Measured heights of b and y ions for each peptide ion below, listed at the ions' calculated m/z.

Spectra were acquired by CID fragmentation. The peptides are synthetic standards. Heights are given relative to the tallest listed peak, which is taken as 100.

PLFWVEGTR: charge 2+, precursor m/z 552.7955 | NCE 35
175.119	1	y(1)
211.144	26	b(2)
276.167	1	y(2)
333.188	13	y(3)
358.213	18	b(3)
374.193	1	y(6)++
447.727	3	y(7)++
462.231	23	y(4)
504.269	1	y(8)++
544.292	14	b(4)
561.299	28	y(5)
643.360	11	b(5)
747.378	50	y(6)
772.403	9	b(6)
829.424	1	b(7)
894.447	100	y(7)
930.472	1	b(8)
1007.531	8	y(8)

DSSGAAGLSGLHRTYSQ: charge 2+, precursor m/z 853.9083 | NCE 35
234.108	1	y(2)
290.098	1	b(3)
347.120	1	b(4)
397.172	4	y(3)
418.157	4	b(5)
481.246	2	y(8)++
489.194	6	b(6)
498.219	5	y(4)
524.762	2	y(9)++
527.252	1	b(12)++
546.215	6	b(7)
581.304	2	y(10)++
605.302	9	b(13)++
609.815	14	y(11)++
645.333	23	y(12)++
654.321	56	y(5)
655.826	22	b(14)++
659.299	9	b(8)
680.852	11	y(13)++
709.363	19	y(14)++
737.358	39	b(15)++
746.332	8	b(9)
752.879	19	y(15)++
780.874	47	b(16)++
791.379	70	y(6)
796.395	77	y(16)++
803.353	4	b(10)
904.464	14	y(7)
916.437	9	b(11)
961.485	58	y(8)
1048.517	100	y(9)
1053.496	35	b(12)
1161.601	19	y(10)
1209.597	24	b(13)
1218.623	55	y(11)
1289.660	24	y(12)
1310.645	8	b(14)
1360.697	3	y(13)
1417.718	2	y(14)
1473.708	5	b(15)
1504.750	1	y(15)
1560.740	2	b(16)

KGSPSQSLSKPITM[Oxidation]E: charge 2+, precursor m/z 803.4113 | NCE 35
273.156	2	b(3)
295.096	6	y(2)
370.208	1	b(4)
393.211	1	b(8)++
396.144	19	y(3)
411.207	1	y(7)++
457.241	2	b(5)
509.228	2	y(4)
511.265	1	y(9)++
549.301	1	b(11)++
575.295	1	y(10)++
585.299	7	b(6)
606.280	70	y(5)
618.811	1	y(11)++
656.367	10	b(13)++
667.337	9	y(12)++
672.331	7	b(7)
710.853	4	y(13)++
729.885	16	b(14)++
734.375	10	y(6)
739.364	15	y(14)++
785.415	31	b(8)
821.407	12	y(7)
872.447	19	b(9)
934.491	7	y(8)
1000.542	100	b(10)
1021.523	11	y(9)
1097.595	1	b(11)
1149.582	2	y(10)
1210.679	36	b(12)
1236.614	2	y(11)
1311.727	8	b(13)
1333.667	10	y(12)
1420.699	1	y(13)
1458.762	1	b(14)
1477.720	5	y(14)

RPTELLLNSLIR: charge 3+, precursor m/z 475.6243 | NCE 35
175.119	9	y(1)
201.147	2	y(3)++
244.663	1	y(4)++
254.161	2	b(2)
288.203	21	y(2)
299.171	5	b(5)++
301.685	10	y(5)++
355.713	52	b(6)++
358.227	18	y(6)++
401.287	17	y(3)
412.255	100	b(7)++
414.769	7	y(7)++
469.277	31	b(8)++
471.311	1	y(8)++
484.251	5	b(4)
488.319	24	y(4)
512.793	21	b(9)++
535.832	1	y(9)++
569.335	28	b(10)++
586.356	8	y(10)++
597.336	27	b(5)
602.362	70	y(5)
625.877	31	b(11)++
710.420	59	b(6)
715.446	19	y(6)
823.504	10	b(7)
828.530	1	y(7)
937.547	1	b(8)
941.614	1	y(8)
1024.579	1	b(9)
1137.663	1	b(10)

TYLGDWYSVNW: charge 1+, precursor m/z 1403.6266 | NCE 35
418.208	1	y(3)
435.224	1	b(4)
505.241	2	y(4)
550.251	8	b(5)
668.304	15	y(5)
736.330	19	b(6)
854.383	21	y(6)
899.393	55	b(7)
969.410	2	y(7)
986.425	21	b(8)
1026.432	5	y(8)
1085.494	100	b(9)
1139.516	27	y(9)
1199.537	65	b(10)
1302.579	1	y(10)

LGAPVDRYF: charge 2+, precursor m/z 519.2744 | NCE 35
166.086	2	y(1)
171.113	10	b(2)
242.150	14	b(3)
300.642	1	y(4)++
329.150	2	y(2)
339.203	1	b(4)
350.177	1	y(5)++
355.203	1	b(7)++
398.703	100	y(6)++
434.222	35	y(7)++
436.735	12	b(8)++
438.271	2	b(5)
462.732	2	y(8)++
485.251	3	y(3)
553.298	1	b(6)
600.278	9	y(4)
699.346	6	y(5)
709.399	2	b(7)
796.399	54	y(6)
867.436	4	y(7)
872.462	6	b(8)
924.457	5	y(8)

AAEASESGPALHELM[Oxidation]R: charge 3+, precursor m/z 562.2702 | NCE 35
175.119	1	y(1)
218.123	1	y(3)++
272.124	8	b(3)
322.154	1	y(2)
343.161	10	b(4)
351.174	2	y(5)++
407.716	2	y(6)++
430.193	6	b(5)
435.238	1	y(3)
443.234	1	y(7)++
491.761	12	y(8)++
520.271	47	y(9)++
563.787	1	y(10)++
564.281	1	y(4)
625.786	1	b(13)++
628.309	39	y(11)++
646.268	8	b(7)
671.825	100	y(12)++
682.328	1	b(14)++
701.340	6	y(5)
703.289	4	b(8)
707.343	77	y(13)++
755.846	1	b(15)++
771.865	97	y(14)++
800.342	1	b(9)
807.383	4	y(15)++
814.424	1	y(6)
871.379	1	b(10)
885.461	1	y(7)
982.514	1	y(8)
984.463	1	b(11)
1039.535	1	y(9)
1126.567	1	y(10)
1255.610	1	y(11)

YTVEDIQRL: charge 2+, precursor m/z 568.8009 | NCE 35
265.118	35	b(2)
265.176	35	y(4)++
288.203	28	y(2)
364.187	2	b(3)
416.262	37	y(3)
436.745	29	y(7)++
487.269	4	y(8)++
493.229	19	b(4)
503.254	93	b(8)++
529.346	21	y(4)
608.256	13	b(5)
644.373	48	y(5)
721.340	10	b(6)
773.415	76	y(6)
849.399	12	b(7)
872.484	100	y(7)
973.531	8	y(8)
1005.500	4	b(8)

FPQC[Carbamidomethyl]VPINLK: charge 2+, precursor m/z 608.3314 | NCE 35
245.128	5	b(2)
260.197	6	y(2)
342.226	1	y(6)++
373.187	5	b(3)
374.240	8	y(3)
422.241	2	y(7)++
486.271	14	y(8)++
487.324	4	y(4)
533.218	9	b(4)
534.797	100	y(9)++
584.377	65	y(5)
632.286	23	b(5)
683.445	16	y(6)
729.339	2	b(6)
842.423	9	b(7)
843.476	30	y(7)
956.466	13	b(8)
971.534	23	y(8)
1068.587	7	y(9)
1069.550	13	b(9)

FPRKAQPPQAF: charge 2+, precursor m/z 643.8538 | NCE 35
237.123	1	y(2)
245.128	1	b(2)
364.714	1	b(6)++
365.182	1	y(3)
401.230	2	b(3)
413.240	2	b(7)++
443.743	1	y(8)++
462.235	10	y(4)
521.793	2	y(9)++
525.796	37	b(9)++
529.325	4	b(4)
559.287	100	y(5)
561.314	87	b(10)++
570.320	9	y(10)++
600.362	10	b(5)
687.346	1	y(6)
728.420	99	b(6)
758.383	1	y(7)
825.473	8	b(7)
886.478	3	y(8)
922.526	2	b(8)
1042.579	1	y(9)
1050.584	1	b(9)
1121.621	1	b(10)
1139.632	1	y(10)

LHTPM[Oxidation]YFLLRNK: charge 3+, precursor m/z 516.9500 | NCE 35
147.113	1	y(1)
209.132	1	y(3)++
225.129	1	b(4)++
251.150	24	b(2)
261.156	3	y(2)
265.674	1	y(4)++
298.647	2	b(5)++
322.216	2	y(5)++
352.198	5	b(3)
380.178	1	b(6)++
395.750	2	y(6)++
417.257	3	y(3)
453.713	5	b(7)++
477.282	1	y(7)++
530.341	7	y(4)
550.800	1	y(8)++
596.286	3	b(5)
599.326	27	y(9)++
643.425	10	y(5)
644.847	15	b(10)++
649.850	100	y(10)++
701.869	5	b(11)++
718.379	5	y(11)++
759.349	2	b(6)
790.493	2	y(6)
906.418	3	b(7)
953.557	1	y(7)
1019.502	1	b(8)
1197.645	1	y(9)